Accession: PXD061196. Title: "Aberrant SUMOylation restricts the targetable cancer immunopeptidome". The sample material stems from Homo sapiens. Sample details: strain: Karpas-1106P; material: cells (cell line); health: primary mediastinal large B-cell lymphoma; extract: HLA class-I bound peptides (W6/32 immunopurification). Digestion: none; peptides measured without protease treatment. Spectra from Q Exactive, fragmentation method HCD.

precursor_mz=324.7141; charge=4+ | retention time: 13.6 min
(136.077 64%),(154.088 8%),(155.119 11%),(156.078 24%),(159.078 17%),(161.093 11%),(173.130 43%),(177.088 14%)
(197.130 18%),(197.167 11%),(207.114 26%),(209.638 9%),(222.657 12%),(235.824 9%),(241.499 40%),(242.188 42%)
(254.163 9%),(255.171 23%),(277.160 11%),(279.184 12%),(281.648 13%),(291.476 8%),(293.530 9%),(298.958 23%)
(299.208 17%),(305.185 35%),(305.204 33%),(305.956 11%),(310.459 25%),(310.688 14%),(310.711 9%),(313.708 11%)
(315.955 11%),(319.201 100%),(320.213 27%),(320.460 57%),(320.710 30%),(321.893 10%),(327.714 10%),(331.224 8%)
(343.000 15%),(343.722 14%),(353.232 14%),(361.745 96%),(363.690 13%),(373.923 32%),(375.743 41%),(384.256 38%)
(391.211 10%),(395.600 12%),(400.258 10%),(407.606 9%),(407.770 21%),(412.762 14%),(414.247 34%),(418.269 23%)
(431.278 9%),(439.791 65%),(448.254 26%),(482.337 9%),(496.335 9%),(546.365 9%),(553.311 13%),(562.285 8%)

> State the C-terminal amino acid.
That is glycine (G).

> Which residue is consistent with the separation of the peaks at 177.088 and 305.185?
The two peaks differ by 128.097; this matches lysine (K), residue mass 128.095.

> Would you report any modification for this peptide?
Nope.

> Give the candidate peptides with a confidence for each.
PRVRQIKIKTG
Confidence: confident

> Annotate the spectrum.
159.078  y(2)-H2O
177.088  y(2)
209.638  y(4) 2+
254.163  b(2)
255.171  b(4) 2+
293.530  b(7) 3+
305.185  y(3)
310.688  b(5)-NH3 2+
319.201  b(5) 2+
320.213  precursor-H2O 4+
320.460  precursor-NH3 4+
320.710  precursor-NH3 4+ M+1
331.224  b(8) 3+
353.232  b(3)
373.923  b(9) 3+
375.743  b(6) 2+
400.258  y(4)-H2O
407.606  b(10) 3+
418.269  y(4)
431.278  b(7)-NH3 2+
439.791  b(7) 2+
496.335  b(8) 2+
546.365  y(5)

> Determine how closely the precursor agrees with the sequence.
Against the calculated m/z of 324.7122, the error is +5.8 ppm.

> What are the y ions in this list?
y2, y3, y4 and y5.